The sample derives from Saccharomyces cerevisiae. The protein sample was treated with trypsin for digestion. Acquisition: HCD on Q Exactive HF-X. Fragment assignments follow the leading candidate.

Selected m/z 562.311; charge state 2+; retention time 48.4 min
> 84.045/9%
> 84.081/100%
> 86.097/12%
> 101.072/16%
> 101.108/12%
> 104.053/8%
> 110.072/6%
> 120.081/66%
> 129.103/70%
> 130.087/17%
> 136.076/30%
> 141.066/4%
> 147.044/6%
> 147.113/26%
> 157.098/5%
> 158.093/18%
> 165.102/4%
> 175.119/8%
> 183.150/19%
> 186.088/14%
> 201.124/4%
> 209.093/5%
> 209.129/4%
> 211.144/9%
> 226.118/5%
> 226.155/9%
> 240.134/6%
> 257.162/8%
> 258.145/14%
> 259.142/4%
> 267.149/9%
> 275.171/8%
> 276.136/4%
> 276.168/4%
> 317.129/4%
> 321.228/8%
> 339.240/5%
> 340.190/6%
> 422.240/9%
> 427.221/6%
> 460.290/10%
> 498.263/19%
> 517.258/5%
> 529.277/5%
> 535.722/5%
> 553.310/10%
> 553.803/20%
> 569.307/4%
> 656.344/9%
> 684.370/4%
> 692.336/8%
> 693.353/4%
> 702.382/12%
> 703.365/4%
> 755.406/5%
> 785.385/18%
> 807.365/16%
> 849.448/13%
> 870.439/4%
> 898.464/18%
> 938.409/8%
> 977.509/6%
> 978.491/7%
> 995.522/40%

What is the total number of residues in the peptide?
The peptide is 9 residues long.

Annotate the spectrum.
84.045 immonium E-18
84.081 immonium K-17
86.097 immonium L/I
101.072 immonium Q
101.108 a1
120.081 immonium F
129.103 y1-18
130.087 y1-17
147.113 y1
183.150 int. PI-28
209.129 b2-17
211.144 int. PI
226.155 b2
257.162 y2-18
258.145 y2-17
275.171 y2
276.136 int. FQ
321.228 b3-18
339.240 b3
422.240 y3
427.221 int. PIES
498.263 y8^2+
553.310 precursor-18^2+
553.803 precursor-17^2+
569.307 y4
656.344 y5
684.370 b6-18
702.382 b6
785.385 y6
849.448 b7
898.464 y7
977.509 b8
978.491 y8-17
995.522 y8

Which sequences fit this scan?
{"KPIESFFQK": "confident, 99%"}

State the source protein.
Exodeoxyribonuclease 1 (EXO1, P39875), residues 389 to 397.

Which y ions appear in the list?
y1, y2, y3, y4, y5, y6, y7 and y8.

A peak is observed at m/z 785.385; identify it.
The annotation at m/z 785.385 is y6, which stands for the last 6 residues (ESFFQK), charge 1+.